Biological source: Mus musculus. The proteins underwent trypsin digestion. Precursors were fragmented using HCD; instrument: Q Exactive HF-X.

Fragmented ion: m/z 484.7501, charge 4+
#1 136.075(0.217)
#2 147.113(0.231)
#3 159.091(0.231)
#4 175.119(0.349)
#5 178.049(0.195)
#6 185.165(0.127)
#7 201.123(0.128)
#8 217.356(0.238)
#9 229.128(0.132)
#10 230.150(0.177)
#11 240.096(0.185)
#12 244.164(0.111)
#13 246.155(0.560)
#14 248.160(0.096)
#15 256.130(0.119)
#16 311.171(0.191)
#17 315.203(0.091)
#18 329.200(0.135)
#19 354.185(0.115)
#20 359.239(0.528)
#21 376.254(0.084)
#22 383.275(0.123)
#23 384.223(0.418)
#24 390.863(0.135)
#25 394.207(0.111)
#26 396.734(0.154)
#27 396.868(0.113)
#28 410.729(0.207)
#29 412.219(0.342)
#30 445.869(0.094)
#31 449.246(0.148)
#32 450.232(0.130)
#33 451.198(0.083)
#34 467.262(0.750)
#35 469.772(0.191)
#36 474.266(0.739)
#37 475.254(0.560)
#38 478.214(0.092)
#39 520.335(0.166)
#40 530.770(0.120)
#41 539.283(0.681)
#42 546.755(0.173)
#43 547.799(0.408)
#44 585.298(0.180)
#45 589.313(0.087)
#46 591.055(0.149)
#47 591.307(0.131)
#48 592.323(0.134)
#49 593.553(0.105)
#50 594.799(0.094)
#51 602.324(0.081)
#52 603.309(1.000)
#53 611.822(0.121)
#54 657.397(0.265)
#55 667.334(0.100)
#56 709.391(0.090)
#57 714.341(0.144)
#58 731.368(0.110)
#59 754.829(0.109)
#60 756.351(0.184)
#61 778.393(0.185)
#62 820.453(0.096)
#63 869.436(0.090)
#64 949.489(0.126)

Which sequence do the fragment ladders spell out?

Precursor m/z 484.7501, charge 4+, neutral mass 1934.971 Da.

We read the y series from the C-terminus, starting from water plus a proton (19.018):
y1 175.119: +156.101 = R
y2 246.155: +71.036 = A
y3 359.239: +113.084 = L/I
y4 474.266: +115.027 = D
y5 603.309: +129.043 = E
y6 731.368: +128.059 = Q
Interval from the last y ion to the full peptide (MH+): 1204.61 = a stretch that the mass alone does not identify

From the N-terminus, the b series, with one proton (1.007) as its origin:
b ion 383.275: +382.268 = a stretch that the mass alone does not identify
b ion 520.335: +137.060 = H
b ion 657.397: +137.062 = H
b ion 820.453: +163.056 = Y
b ion 949.489: +129.036 = E

From b 949.489, y 731.368 and the neutral mass: 256.13 = maybe Q + Q

So far the sequence reads {382.268}HHYE{256.13}QEDLAR, with masses in place of the unread parts. I and L are not distinguished.

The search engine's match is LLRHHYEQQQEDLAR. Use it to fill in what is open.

The gap of 382.268 is LLR, calculated 382.269.
The gap of 256.13 is QQ, calculated 256.117.
The peptide's calculated mass is 1934.971 Da.

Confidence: 0.99
Annotated peaks: 175.119 = y1 | 246.155 = y2 | 359.239 = y3 | 474.266 = y4 | 603.309 = y5 | 731.368 = y6 | 383.275 = b3 | 520.335 = b4 | 657.397 = b5 | 329.200 = b5++ | 820.453 = b6 | 410.729 = b6++ | 949.489 = b7 | 475.254 = b7++ | 539.283 = b8++ | 667.334 = b10++ | 229.128 = y2-NH3 | 585.298 = y5-H2O | 714.341 = y6-NH3 | 530.770 = b8-NH3++ | 594.799 = b9-NH3++ | 136.075 = immonium Y